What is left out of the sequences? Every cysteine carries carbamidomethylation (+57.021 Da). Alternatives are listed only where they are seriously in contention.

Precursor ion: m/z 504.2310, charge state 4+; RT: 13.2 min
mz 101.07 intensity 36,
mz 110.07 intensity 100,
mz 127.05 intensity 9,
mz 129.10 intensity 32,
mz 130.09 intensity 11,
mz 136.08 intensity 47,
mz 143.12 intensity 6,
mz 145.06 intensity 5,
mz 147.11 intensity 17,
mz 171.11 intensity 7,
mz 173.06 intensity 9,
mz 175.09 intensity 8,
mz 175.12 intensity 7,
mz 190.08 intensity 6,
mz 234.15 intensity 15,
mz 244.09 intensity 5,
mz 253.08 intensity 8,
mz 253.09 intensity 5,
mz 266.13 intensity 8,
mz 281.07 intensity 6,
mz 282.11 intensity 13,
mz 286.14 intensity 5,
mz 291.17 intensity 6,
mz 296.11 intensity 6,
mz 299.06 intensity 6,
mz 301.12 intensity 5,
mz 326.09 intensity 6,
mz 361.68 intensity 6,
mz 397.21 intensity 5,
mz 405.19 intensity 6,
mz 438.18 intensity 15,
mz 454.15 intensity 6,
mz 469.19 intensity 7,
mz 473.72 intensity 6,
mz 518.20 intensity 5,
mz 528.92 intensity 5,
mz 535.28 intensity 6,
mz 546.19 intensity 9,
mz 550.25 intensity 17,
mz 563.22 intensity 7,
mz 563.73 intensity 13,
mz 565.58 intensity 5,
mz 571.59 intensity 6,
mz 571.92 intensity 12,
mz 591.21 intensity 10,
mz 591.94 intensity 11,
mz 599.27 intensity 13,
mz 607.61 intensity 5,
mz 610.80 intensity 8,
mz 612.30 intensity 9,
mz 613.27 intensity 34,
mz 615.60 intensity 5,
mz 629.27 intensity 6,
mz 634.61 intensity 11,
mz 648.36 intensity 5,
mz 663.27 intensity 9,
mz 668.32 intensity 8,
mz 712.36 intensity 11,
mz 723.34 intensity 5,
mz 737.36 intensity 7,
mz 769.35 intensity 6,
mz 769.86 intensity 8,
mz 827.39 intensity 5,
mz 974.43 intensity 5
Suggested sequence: (fo)-CHAGHLNGVYHQGGTYSK
Probability: 85%
Calculated monoisotopic mass: 2012.8911 Da | Share of listed intensity explained: 51% | Source protein: Fibrinogen gamma chain (Fgg, Q8VCM7) | Location: 364-381 | Protein's organism: Mus musculus | Precursor neutral mass: 2012.895 Da
What each peak is: 110.07 (H immonium); 136.08 (Y immonium); 101.07 (Q immonium); 129.10 (y1-H2O); 147.11 (y1); 234.15 (y2); 438.18 (b8++); 130.09 (y1-NH3); 712.36 (y13++); 591.21 (b5); 612.30 (y6); 266.13 (internal HAG); 563.22 (a5); 454.15 (b4); 326.09 (b2); 361.68 (y7-H2O++); 629.27 (b11-NH3++); 296.11 (b5++); 397.21 (y3); 974.43 (b9); 723.34 (y7-NH3)

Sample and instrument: Sample species: Mus musculus. Conditions of this sample: material: blood plasma. Proteins were proteolysed with trypsin. Note that fragmentation was by HCD.